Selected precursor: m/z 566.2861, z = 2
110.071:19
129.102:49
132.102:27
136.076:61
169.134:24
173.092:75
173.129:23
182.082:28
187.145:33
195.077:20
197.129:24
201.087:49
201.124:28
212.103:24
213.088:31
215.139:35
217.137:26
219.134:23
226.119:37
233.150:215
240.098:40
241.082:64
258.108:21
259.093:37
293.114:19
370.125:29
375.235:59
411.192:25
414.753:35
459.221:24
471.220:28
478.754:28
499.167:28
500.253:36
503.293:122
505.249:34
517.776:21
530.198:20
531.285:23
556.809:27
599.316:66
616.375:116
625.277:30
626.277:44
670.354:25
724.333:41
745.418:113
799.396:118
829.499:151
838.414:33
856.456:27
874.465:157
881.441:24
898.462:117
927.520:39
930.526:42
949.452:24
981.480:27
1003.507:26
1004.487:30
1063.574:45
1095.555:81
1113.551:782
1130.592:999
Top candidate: QEEELQRSI, probability 0.99
Mods: none; Elemental formula: C46H78N14O19; Explained intensity: 19%; Backbone bonds with an ion: 8 of 8; Protein: StAR-related lipid transfer protein 7, mitochondrial (STARD7, Q9NQZ5); Location: 91-99; Taxon: Homo sapiens; Precursor neutral mass: 1130.558 Da
Peak assignments:
* 132.102 = y1
* 201.124 = y2-H2O
* 219.134 = y2
* 240.098 = b2-H2O
* 241.082 = b2-NH3
* 258.108 = b2
* 370.125 = b3-NH3
* 375.235 = y3
* 499.167 = b4-NH3
* 503.293 = y4
* 616.375 = y5
* 745.418 = y6
* 856.456 = y7-H2O
* 874.465 = y7
* 1003.507 = y8

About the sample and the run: This sample is of Homo sapiens origin. The sample: material: primary tumor tissue (large intestine); clinical group: mucinous adenocarcinoma; extract: HLA class I peptides (W6/32 immunoprecipitation). These peptides were analyzed without prior protease digestion. Spectra from Orbitrap Ascend.